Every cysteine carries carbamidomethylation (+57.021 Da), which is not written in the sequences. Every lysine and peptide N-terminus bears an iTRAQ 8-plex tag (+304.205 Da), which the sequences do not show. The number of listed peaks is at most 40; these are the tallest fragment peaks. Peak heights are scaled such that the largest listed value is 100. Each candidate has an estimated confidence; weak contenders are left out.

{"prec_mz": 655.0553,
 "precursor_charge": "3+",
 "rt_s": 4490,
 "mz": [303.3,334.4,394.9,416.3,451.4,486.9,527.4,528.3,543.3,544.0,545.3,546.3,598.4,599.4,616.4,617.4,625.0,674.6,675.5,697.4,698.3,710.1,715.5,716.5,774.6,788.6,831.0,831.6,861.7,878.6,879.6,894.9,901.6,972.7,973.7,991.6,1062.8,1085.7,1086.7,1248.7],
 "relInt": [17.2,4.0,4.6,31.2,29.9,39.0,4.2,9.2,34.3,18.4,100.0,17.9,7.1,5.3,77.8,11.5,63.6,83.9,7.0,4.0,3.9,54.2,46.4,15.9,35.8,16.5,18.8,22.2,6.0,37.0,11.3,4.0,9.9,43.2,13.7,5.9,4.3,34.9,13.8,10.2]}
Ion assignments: 303.3 -> y2 +QR, 416.3 -> y3 +I, 545.3 -> y4 +E, 616.4 -> y5 +A, 715.5 -> y6 +V, 878.6 -> y7 +Y, 991.6 -> y8 +L, 1062.8 -> y9 +A, 675.5 -> b3 +LEQ, 788.6 -> b4 +L, 394.9 -> b4²⁺, 901.6 -> b5 +L, 451.4 -> b5²⁺, 972.7 -> b6 +A, 486.9 -> b6²⁺, 1085.7 -> b7 +L, 543.3 -> b7²⁺, 1248.7 -> b8 +Y, 625.0 -> b8²⁺, 674.6 -> b9²⁺ +V, 710.1 -> b10²⁺ +A, 774.6 -> b11²⁺ +E, 831.0 -> b12²⁺ +I, 527.4 -> y4-H2O, 528.3 -> y4-NH3, 598.4 -> y5-H2O, 697.4 -> y6-H2O, 546.3 -> y4 isotope, 617.4 -> y5 isotope, 716.5 -> y6 isotope, 879.6 -> y7 isotope, 973.7 -> b6 isotope, 1086.7 -> b7 isotope
Putative peptide: LEQLLALYVAEIQR
How sure: confident
Intensity explained: 93%
Neutral mass: 1962.144 Da

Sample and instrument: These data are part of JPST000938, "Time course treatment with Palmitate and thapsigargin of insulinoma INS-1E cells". Derived from Rattus rattus. Protease for the digest: trypsin. The fragmentation method was CID, and the measurements were made on LTQ Orbitrap Velos. Low-resolution MS/MS; allow 0.5 m/z on fragment masses.